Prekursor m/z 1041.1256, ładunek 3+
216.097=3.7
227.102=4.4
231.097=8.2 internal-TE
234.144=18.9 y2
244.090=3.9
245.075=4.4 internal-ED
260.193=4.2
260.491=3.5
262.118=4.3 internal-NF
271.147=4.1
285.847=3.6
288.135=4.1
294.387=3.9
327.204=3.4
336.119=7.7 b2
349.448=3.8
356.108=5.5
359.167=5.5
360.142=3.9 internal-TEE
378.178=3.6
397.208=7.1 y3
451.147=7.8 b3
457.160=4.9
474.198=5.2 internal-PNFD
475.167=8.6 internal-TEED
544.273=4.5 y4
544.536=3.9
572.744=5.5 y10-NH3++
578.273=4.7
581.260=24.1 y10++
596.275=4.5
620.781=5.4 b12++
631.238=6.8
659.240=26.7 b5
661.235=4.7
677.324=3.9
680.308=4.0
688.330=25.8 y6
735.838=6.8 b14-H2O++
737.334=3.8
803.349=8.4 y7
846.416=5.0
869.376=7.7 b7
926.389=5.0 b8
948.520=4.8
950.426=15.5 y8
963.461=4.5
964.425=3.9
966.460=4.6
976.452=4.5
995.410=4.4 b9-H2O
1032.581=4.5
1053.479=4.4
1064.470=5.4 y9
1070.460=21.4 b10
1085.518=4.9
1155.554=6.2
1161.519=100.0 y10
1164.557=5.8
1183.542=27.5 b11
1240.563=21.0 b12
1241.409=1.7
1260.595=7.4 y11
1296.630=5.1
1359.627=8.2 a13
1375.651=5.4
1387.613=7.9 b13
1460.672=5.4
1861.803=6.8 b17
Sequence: (cam)-YDDAHPLGSGIGFTEEDVPNFDGSFYSK (55%); alternatively YD(cam)DAHPLGSGIGFTEEDVPNFDGSFYSK (20%)
Positional isomers that this scan does not fully resolve.

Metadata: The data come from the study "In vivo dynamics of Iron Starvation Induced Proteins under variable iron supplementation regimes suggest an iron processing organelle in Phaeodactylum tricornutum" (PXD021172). The sample is from Phaeodactylum tricornutum. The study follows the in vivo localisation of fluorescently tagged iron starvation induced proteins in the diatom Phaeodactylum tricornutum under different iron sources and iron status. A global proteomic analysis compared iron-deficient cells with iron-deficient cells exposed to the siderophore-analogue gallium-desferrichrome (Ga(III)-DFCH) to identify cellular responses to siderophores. Sample conditions: material: cells. The protein sample was treated with trypsin for digestion. Instrument for these spectra: Q Exactive Plus.